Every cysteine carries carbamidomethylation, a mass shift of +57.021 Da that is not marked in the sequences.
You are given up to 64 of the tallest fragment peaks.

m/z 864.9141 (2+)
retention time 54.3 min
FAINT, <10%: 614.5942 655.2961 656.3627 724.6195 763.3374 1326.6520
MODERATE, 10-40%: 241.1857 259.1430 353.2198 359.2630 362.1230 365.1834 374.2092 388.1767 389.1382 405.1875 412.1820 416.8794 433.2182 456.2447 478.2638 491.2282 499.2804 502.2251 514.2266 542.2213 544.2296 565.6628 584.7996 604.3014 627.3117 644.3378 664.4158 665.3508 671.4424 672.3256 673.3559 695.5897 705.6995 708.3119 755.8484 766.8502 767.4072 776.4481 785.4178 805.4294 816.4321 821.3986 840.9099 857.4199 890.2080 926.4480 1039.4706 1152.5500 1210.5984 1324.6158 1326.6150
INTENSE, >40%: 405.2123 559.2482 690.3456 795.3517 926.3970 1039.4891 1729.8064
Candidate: SIGFDGLLMSDDLSMK
Confidence: 99%
Also possible: none close
Matched intensity: 40%
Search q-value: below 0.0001
Protein match: beta-N-acetylhexosaminidase (CCNA_02085, A0A0H3C9G9)
Species: Caulobacter vibrioides
Ions assigned: 365.1834 (y3 +SMK); 478.2638 (y4 +L); 708.3119 (y6 +DD); 795.3517 (y7 +S); 926.3970 (y8 +M); 1039.4706 (y9 +L); 1152.5500 (y10 +L); 1324.6158 (y12 +DG); 821.3986 (y15^2 +IGF); 405.2123 (b4); 690.3456 (b7 +DGL); 755.8484 (y14-H2O^2); 502.2251 (b5-H2O); 559.2482 (b6-H2O); 672.3256 (b7-H2O); 785.4178 (b8-H2O)

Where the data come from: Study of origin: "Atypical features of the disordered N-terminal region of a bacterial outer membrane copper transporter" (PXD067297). Organism: Caulobacter vibrioides NA1000. Sample conditions: strain: NA1000; medium: PYE. The peptides result from digestion with trypsin. Acquisition was done on timsTOF Pro.